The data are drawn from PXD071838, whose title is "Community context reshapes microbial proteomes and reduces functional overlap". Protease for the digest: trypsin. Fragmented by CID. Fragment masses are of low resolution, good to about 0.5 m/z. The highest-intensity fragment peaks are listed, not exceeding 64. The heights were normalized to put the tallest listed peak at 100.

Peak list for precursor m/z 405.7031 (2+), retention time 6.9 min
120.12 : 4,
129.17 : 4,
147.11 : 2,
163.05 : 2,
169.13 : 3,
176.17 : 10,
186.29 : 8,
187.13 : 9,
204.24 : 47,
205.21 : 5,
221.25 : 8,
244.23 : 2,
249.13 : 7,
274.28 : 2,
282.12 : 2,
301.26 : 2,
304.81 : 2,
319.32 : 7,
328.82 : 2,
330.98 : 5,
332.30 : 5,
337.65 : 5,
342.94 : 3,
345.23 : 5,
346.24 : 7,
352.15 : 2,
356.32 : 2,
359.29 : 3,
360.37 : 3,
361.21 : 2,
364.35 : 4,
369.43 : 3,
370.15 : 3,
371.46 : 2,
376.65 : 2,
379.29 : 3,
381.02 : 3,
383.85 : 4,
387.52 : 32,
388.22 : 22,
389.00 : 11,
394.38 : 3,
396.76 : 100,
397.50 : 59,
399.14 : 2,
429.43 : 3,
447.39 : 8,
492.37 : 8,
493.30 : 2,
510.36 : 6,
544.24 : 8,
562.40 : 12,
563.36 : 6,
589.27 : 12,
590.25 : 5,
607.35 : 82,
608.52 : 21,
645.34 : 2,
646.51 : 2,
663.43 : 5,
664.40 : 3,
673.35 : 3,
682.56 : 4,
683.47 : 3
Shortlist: {"FTDKN(deam)GK": "99%"}
Monoisotopic mass: 809.3919 Da | Precursor mass error: -0.4 ppm | Explained intensity: 59% | Precursor neutral mass: 809.392 Da | Stretches of unproven order: none
Annotation:
120.12 : 4 (?),
129.17 : 4 (y1-H2O),
147.11 : 2 (?),
163.05 : 2 (?),
169.13 : 3 (?),
176.17 : 10 (?),
186.29 : 8 (y2-H2O),
187.13 : 9 (y2-NH3),
204.24 : 47 (y2),
205.21 : 5 (?),
221.25 : 8 (a2),
244.23 : 2 (?),
249.13 : 7 (b2),
274.28 : 2 (?),
282.12 : 2 (?),
301.26 : 2 (y3-H2O),
304.81 : 2 (?),
319.32 : 7 (y3),
328.82 : 2 (?),
330.98 : 5 (?),
332.30 : 5 (?),
337.65 : 5 (?),
342.94 : 3 (?),
345.23 : 5 (?),
346.24 : 7 (b3-H2O),
352.15 : 2 (?),
356.32 : 2 (?),
359.29 : 3 (?),
360.37 : 3 (?),
361.21 : 2 (?),
364.35 : 4 (b3),
369.43 : 3 (?),
370.15 : 3 (?),
371.46 : 2 (?),
376.65 : 2 (?),
379.29 : 3 (?),
381.02 : 3 (?),
383.85 : 4 (?),
387.52 : 32 (?),
388.22 : 22 (?),
389.00 : 11 (?),
394.38 : 3 (?),
396.76 : 100 (precursor-H2O 2+),
397.50 : 59 (?),
399.14 : 2 (?),
429.43 : 3 (?),
447.39 : 8 (y4),
492.37 : 8 (b4),
493.30 : 2 (b4 isotope),
510.36 : 6 (?),
544.24 : 8 (?),
562.40 : 12 (y5),
563.36 : 6 (y5 isotope),
589.27 : 12 (b5-H2O),
590.25 : 5 (?),
607.35 : 82 (b5),
608.52 : 21 (b5 isotope),
645.34 : 2 (y6-H2O),
646.51 : 2 (?),
663.43 : 5 (y6),
664.40 : 3 (b6),
673.35 : 3 (?),
682.56 : 4 (?),
683.47 : 3 (?)